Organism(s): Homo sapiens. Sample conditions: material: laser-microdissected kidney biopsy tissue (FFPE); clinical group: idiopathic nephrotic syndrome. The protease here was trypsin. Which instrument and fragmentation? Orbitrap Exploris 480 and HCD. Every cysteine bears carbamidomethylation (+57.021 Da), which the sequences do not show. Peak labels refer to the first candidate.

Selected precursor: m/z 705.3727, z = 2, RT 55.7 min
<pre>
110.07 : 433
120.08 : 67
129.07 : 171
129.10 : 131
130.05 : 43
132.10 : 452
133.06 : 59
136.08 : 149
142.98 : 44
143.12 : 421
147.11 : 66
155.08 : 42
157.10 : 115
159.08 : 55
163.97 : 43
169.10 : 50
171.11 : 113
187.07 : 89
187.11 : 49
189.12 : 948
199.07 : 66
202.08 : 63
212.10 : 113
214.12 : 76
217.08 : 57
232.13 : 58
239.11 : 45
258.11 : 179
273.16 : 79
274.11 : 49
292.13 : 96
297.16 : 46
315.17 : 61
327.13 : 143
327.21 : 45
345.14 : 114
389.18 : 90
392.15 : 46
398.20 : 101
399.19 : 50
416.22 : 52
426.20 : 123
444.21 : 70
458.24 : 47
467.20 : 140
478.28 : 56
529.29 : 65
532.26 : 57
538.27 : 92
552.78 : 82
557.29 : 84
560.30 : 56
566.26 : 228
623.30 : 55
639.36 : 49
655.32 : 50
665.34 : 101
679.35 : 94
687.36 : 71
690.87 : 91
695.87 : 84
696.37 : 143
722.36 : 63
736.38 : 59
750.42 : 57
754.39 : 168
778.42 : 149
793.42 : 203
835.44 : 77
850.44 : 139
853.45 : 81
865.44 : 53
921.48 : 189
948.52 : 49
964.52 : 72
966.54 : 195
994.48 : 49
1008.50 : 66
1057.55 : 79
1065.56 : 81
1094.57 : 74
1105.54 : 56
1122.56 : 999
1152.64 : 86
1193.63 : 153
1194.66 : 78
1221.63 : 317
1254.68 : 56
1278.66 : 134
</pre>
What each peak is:
1122.56	b13
189.12	y2
132.10	y1
110.07	imm H
1221.63	b14
793.42	b8
966.54	y11
921.48	b10
258.11	b3
129.07	b2
754.39	y9
1193.63	a14
327.13	b4-H2O
696.37	precursor-H2O^2+
850.44	b9
1278.66	b15
129.10	GV-CO internal
426.20	b5-H2O
157.10	GV internal
345.14	b4
171.11	y2-H2O
187.07	GE internal
1152.64	y13
557.29	b6
552.78	b13-H2O^2+
853.45	y10
835.44	y10-H2O
214.12	GGV internal
444.21	b5
1008.50	b11
199.07	ES-H2O internal
202.08	SGG internal
736.38	y9-H2O
217.08	ES internal
560.30	y7
159.08	AS internal
416.22	a5
169.10	SV-H2O internal
187.11	SV internal
948.52	y11-H2O
327.21	y4-H2O
First choice: AGESVLVHGASGGVGL
Probability: 99%
Next best: none
Molecular formula: C60H100N18O21 | Error: -0.1 ppm | Intensity explained: 64% | From protein: Quinone oxidoreductase (CRYZ, Q08257) | Organism: Homo sapiens | Observed mass: 1408.731 Da | Termini: one end was not made by the enzyme | Residues the ladder does not order: A1-G2